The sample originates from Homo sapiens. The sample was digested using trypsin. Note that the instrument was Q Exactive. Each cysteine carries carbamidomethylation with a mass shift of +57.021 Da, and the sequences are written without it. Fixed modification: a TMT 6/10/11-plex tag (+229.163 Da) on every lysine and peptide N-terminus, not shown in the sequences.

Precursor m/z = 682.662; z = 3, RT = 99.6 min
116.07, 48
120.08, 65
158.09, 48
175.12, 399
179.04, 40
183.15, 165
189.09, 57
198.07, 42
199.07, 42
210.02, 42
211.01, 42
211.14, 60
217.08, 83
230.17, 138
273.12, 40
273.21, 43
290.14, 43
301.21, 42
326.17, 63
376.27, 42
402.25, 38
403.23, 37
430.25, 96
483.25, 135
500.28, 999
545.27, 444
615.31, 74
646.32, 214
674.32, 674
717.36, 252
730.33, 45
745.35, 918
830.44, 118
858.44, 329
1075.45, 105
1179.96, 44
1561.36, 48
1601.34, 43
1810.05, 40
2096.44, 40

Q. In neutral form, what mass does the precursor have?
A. It comes to 2044.964 Da, via (m/z − 1.00728) × 3.

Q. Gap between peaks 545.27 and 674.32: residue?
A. The two peaks differ by 129.05; this matches glutamate (E), residue mass 129.04.

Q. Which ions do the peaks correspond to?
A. 175.12 (y1) | 290.14 (y2) | 403.23 (y3) | 500.28 (y4) | 615.31 (y5) | 730.33 (y6) | 1075.45 (y9) | 301.21 (b1) | 430.25 (b2) | 545.27 (b3) | 674.32 (b4) | 745.35 (b5) | 858.44 (b6) | 158.09 (y1-NH3) | 273.12 (y2-NH3) | 483.25 (y4-NH3) | 273.21 (a1) | 402.25 (a2) | 646.32 (a4) | 717.36 (a5) | 830.44 (a6) | 183.15 (int. PI-CO) | 189.09 (int. SE-CO) | 199.07 (int. SE-H2O) | 211.14 (int. PI) | 217.08 (int. SE) | 326.17 (int. DPI) | 230.17 (intact tag)

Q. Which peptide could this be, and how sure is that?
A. AEDEALLSEEDDPIDR (confidence 99%)

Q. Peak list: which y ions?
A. y1, y2, y3, y4, y5, y6 and y9.